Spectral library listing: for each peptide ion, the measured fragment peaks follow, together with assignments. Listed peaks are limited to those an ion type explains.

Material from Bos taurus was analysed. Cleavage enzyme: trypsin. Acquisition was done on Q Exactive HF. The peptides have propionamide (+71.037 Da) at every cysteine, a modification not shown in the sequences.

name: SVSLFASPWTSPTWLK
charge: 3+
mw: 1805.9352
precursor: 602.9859
mz: [129.1027,130.0863,147.1126,159.0918,159.1129,173.1284,185.0927,187.1077,201.1236,219.1132,233.1639,256.1294,260.1973,261.1597,274.1386,284.1400,288.1344,306.1458,322.6923,348.1911,369.2142,385.1862,419.2292,446.2766,498.2716,547.3216,549.2891,558.3000,644.3771,731.4081,832.4562,1000.5194,1018.5377,1115.5894,1202.6224]
RelativeIntensity: [188,68,183,327,999,246,53,375,185,93,59,110,80,48,107,182,58,86,96,128,81,84,56,65,52,69,114,140,294,283,415,45,149,254,80]
annotation: ["y1-H2O","y1-NH3","y1","immonium W","a2","int. SL-CO","int. SP","b2","int. SL","int. FA","int. LF-CO","b3-H2O","y2","int. LF","b3","int. PW","int. WT","int. FAS","y5²⁺","int. SLF","b4-H2O","int. PWT","int. SLFA","y3","int. PTWL","y4","y9-H2O²⁺","y9²⁺","y5","y6","y7","y8-H2O","y8","y9","y10"]
Assignment confidence: very high, 99%